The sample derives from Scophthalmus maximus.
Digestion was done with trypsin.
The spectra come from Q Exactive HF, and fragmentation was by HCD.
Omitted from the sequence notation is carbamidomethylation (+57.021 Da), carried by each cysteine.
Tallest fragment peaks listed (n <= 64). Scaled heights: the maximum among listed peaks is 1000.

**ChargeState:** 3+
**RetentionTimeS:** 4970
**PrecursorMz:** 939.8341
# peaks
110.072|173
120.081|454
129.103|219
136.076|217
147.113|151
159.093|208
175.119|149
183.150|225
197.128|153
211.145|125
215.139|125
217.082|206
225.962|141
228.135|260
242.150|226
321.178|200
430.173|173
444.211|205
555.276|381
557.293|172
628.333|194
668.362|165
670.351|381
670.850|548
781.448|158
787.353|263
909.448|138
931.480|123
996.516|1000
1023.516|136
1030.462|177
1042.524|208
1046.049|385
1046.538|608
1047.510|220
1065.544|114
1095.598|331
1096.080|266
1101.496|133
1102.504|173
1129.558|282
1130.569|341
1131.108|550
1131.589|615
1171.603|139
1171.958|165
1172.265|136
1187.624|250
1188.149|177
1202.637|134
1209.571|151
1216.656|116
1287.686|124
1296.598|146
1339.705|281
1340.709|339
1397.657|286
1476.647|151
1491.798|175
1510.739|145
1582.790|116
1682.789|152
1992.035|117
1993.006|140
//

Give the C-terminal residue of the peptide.
Arginine, i.e. R.

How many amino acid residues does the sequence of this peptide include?
25 residues.

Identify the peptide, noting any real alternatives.
1) TDVQLAVVPVLTAITSYHNYLEQSR: 99%

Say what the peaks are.
y1 (175.12), y7 (909.45), y9 (1209.57), y10 (1296.60), y11 (1397.66), y12 (1510.74), y17 (1992.04), y17^2 (996.52), y18^2 (1046.05), y19^2 (1095.60), y20^2 (1131.11), b2 (217.08), b4 (444.21), b5 (557.29), b6 (628.33), imm H (110.07), imm Y (136.08)
Likely co-fragmented peptide: WENPLM[Oxidation]GWASTADPLSNM[Oxidation]LLSFSSK [z=3] - y1 (147.11), y3 (321.18), b3 (430.17), y5 (555.28), y6 (668.36), y7 (781.45), b6 (787.35), y9 (1042.52), y10 (1129.56), y12 (1339.71)